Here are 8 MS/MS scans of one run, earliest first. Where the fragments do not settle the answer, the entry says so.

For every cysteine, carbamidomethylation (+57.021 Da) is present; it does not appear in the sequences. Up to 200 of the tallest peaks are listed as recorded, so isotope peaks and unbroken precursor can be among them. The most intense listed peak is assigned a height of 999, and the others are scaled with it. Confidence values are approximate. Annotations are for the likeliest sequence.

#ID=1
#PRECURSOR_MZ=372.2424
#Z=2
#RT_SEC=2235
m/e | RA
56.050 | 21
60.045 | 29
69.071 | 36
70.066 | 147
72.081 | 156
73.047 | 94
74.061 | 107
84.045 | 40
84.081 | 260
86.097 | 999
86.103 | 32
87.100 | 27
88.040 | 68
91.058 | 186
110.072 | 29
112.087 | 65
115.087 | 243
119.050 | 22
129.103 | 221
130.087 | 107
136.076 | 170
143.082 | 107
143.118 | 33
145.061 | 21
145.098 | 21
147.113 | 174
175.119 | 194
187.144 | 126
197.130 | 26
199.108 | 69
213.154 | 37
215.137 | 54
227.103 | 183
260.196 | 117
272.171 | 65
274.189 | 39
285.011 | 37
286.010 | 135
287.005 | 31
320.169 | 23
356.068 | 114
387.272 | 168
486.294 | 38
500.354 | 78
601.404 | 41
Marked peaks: 175.119: y1; 274.189: y2; 387.272: y3; 500.354: y4; 601.404: y5; 143.082: b2; 115.087: a2; 187.144: internal TL-CO; 197.130: internal TL-H2O; 215.137: internal TL; 72.081: immonium V; 74.061: immonium T; 86.097: immonium L/I; 112.087: immonium R-NH3; 87.100: immonium L/I iso1
Best match: AATLLVR
ID confidence: near certain, 98%
Modified residues: none; Elemental formula: C33H62N10O9; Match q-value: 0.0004; Observed mass: 742.470 Da; Order not shown by the fragments: none

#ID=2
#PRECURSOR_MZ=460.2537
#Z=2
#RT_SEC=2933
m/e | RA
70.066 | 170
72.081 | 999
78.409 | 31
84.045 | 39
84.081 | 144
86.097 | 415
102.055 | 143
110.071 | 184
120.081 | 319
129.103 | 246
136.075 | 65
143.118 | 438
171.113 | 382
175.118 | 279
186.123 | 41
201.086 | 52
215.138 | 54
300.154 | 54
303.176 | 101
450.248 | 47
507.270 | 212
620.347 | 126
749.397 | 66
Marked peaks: 175.118: y1; 303.176: y3; 450.248: y4; 507.270: y5; 620.347: y6; 749.397: y7; 171.113: b2; 300.154: b3; 143.118: a2; 201.086: internal AE; 72.081: immonium V; 84.045: immonium E-H2O; 86.097: immonium L/I; 102.055: immonium E; 120.081: immonium F
Best match: VAELGFGAR
ID confidence: near certain, 99%
Modified residues: none; Elemental formula: C41H66N12O12; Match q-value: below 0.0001; Observed mass: 918.493 Da; Order not shown by the fragments: V1-A2, G7-A8

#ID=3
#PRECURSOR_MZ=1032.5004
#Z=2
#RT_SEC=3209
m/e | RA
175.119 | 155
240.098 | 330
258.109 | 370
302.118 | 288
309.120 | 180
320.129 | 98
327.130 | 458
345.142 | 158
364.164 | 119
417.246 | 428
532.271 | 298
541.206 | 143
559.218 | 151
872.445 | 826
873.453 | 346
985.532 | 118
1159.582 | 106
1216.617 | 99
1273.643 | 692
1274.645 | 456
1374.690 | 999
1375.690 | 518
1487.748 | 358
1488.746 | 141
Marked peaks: 175.119: y1; 417.246: y3; 532.271: y4; 872.445: y7; 985.532: y8; 1159.582: y10; 1216.617: y11; 1273.643: y12; 1374.690: y13; 1487.748: y14; 258.109: b2; 345.142: b3; 240.098: b2-H2O; 327.130: b3-H2O; 559.218: b5-H2O; 302.118: internal SMT-H2O; 320.129: internal SMT; 873.453: y7 iso1; 1274.645: y12 iso1; 1375.690: y13 iso1; 1488.746: y14 iso1
Best match: EQSMTITGGSSLPKDDIER
ID confidence: near certain, 99%
Modified residues: none; Elemental formula: C84H142N24O34S; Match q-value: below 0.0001; Observed mass: 2062.986 Da; Order not shown by the fragments: E1-Q2, M4-T5, P13-D15, I17-E18

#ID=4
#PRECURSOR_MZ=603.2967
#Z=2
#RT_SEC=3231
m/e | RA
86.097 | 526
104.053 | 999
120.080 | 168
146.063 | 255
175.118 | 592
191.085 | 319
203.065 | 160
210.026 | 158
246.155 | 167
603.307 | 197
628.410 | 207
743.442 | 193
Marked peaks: 175.118: y1; 246.155: y2; 628.410: y6; 743.442: y7; 191.085: a2; 203.065: internal SD; 86.097: immonium L/I; 104.053: immonium M
Best match: MSDEDGLIVAR
ID confidence: likely, 80%
Observed mass: 1204.579 Da

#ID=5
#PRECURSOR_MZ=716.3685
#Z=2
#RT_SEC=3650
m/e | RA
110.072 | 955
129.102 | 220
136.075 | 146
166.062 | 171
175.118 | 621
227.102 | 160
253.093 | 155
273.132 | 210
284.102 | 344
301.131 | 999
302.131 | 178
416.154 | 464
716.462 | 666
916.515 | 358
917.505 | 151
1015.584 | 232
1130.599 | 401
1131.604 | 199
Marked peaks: 175.118: y1; 916.515: y8; 1015.584: y9; 1130.599: y10; 301.131: b2; 416.154: b3; 273.132: a2; 253.093: internal HD; 110.072: immonium H; 136.075: immonium Y; 302.131: b2 iso1; 1131.604: y10 iso1
Best match: YHDVSAIVELER with an M+1 precursor
ID confidence: very likely, 85%
Modified residues: none; Elemental formula: C63H99N17O21; Observed mass: 1430.722 Da (M+1 peak); Order not shown by the fragments: Y1-H2, S5-E11

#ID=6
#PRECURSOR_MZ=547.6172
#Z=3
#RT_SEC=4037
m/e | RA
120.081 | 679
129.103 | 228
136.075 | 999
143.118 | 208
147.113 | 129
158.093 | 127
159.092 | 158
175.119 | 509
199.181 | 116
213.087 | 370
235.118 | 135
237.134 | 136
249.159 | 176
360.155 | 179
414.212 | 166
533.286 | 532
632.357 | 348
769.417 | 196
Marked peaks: 175.119: y1; 533.286: y5; 632.357: y6; 769.417: y7; 414.212: b3; 158.093: y1-NH3; 249.159: a2; 213.087: internal PD; 235.118: internal HP; 237.134: internal VH; 360.155: internal PDF; 120.081: immonium F; 136.075: immonium Y
Best match: YIHPDFVHVMVAGR
ID confidence: very likely, 90%
Modified residues: none; Elemental formula: C76H113N21O18S; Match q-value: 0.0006; Observed mass: 1639.830 Da; Order not shown by the fragments: Y1-H3, P4-V7, M10-G13

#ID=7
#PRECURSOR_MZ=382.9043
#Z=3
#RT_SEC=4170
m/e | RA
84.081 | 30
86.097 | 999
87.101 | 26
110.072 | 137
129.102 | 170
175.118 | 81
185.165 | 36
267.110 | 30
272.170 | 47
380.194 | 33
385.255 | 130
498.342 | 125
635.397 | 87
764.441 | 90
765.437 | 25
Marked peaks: 175.118: y1; 272.170: y2; 385.255: y3; 498.342: y4; 635.397: y5; 764.441: y6; 267.110: internal EH; 380.194: internal IEH; 86.097: immonium L/I; 110.072: immonium H; 87.101: immonium L/I iso1
Best match: LGVIEHLLPR
ID confidence: near certain, 99%
Modified residues: none; Elemental formula: C53H91N15O13; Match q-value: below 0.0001; Protein match: Phosphoglycerate kinase (pgk, A0A2T7WLM4); Observed mass: 1145.691 Da; Order not shown by the fragments: L1-I4

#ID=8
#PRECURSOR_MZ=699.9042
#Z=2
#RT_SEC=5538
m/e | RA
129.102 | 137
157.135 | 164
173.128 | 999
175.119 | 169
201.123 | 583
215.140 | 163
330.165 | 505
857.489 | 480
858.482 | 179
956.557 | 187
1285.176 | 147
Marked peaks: 175.119: y1; 857.489: y9; 956.557: y10; 201.123: b2; 330.165: b3; 173.128: a2
Best match: TVELVGAEVAAALR
ID confidence: very likely, 85%
Modified residues: none; Elemental formula: C61H107N17O20; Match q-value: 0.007; Observed mass: 1397.794 Da; Order not shown by the fragments: T1-V2, G6-L13

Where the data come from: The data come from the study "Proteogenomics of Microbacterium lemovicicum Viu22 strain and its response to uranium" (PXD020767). Sample source (organism): Microbacterium sp. LEw-1055. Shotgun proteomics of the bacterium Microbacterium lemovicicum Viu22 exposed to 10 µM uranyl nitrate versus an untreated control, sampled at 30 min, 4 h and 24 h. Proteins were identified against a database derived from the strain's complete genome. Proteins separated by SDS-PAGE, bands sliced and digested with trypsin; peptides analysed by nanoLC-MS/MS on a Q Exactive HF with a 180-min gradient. Sample conditions: strain: Viu22. Digestion enzyme: trypsin. Data acquired on Q Exactive HF.